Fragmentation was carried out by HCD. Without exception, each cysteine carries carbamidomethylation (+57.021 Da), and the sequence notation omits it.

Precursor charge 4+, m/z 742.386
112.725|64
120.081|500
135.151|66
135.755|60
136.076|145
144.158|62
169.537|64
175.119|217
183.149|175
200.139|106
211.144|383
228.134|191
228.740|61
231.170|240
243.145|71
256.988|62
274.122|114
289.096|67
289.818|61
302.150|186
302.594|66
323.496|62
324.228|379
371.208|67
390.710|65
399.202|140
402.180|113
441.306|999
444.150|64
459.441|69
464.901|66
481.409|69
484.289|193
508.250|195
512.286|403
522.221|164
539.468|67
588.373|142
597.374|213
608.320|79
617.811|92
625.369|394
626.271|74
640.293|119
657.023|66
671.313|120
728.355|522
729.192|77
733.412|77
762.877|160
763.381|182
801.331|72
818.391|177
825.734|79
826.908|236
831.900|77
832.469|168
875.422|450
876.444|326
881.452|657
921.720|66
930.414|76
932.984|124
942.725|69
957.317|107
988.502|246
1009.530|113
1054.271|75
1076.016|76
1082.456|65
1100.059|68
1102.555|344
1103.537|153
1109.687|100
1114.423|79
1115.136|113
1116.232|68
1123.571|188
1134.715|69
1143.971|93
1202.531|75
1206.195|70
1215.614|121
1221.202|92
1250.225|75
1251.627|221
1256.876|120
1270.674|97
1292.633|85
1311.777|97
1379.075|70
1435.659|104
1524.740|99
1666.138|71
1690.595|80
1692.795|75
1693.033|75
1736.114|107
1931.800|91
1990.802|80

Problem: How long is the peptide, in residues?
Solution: 25 amino acid residues.

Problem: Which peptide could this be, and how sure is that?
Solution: KGDLENAFLNLVQCIQNKPLYFADR 99%

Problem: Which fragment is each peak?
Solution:
  175.12 y1
  508.25 y4
  671.31 y5
  881.45 y7
  1009.53 y8
  1123.57 y9
  1251.63 y10
  1524.74 y12
  762.88 y12++
  826.91 y13++
  876.44 y14++
  932.98 y15++
  728.36 b7
  875.42 b8
  988.50 b9
  1102.56 b10
  1215.61 b11
  608.32 b11++
  617.81 y10-NH3++
  818.39 y13-NH3++
  640.29 b6-NH3
  402.18 int QCI
  120.08 imm. F
  136.08 imm. Y
  763.38 y12++ 13C

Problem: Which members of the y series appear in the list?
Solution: y1, y4, y5, y7, y8, y9, y10, y12, y13, y14 and y15.

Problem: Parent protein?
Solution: Annexin A2 (ANXA2, P07355), residues 249 to 273.

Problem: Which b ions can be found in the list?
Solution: b7, b8, b9, b10 and b11.

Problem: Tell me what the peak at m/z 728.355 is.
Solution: Peak at m/z 728.355, assigned b7: the first 7 residues (KGDLENA), charge 1+.